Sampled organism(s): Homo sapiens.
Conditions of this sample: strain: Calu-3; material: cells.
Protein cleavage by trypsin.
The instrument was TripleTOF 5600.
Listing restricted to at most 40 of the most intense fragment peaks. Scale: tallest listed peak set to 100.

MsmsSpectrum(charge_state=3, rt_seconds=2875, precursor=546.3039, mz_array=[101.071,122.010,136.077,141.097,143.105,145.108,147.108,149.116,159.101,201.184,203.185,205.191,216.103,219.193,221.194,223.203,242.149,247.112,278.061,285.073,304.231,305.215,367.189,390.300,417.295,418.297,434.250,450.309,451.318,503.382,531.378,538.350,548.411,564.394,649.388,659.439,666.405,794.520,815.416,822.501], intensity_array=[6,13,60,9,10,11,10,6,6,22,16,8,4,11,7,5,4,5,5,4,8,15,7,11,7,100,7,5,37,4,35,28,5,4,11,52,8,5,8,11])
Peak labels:
| m/z | ion |
|---|---|
| 101.071 | immonium Q |
| 136.077 | immonium Y |
| 242.149 | internal IQ |
| 278.061 | internal C(mmts)Q |
| 305.215 | tag ion |
| 390.300 | a1 |
| 418.297 | b1 |
| 451.318 | y1 |
| 503.382 | a2 |
| 531.378 | b2 |
| 538.350 | y2 |
| 649.388 | y3-NH3 |
| 659.439 | b3 |
| 666.405 | y3 |
| 822.501 | b4 |
Peptide call: (itraq8)-LIQYC(mmts)QSK(itraq8)
Estimated confidence: 99%
PTMs: an iTRAQ 8-plex tag on the N-terminus, methylthio (MMTS) blocking on C5 and an iTRAQ 8-plex tag on K8; Chemical formula: C58[13C]14H121N17[15N]2O19S2; Calculated monoisotopic mass: 1635.8938 Da; Matched intensity: 66%; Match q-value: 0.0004; Organism: Homo sapiens; Neutral mass: 1635.890 Da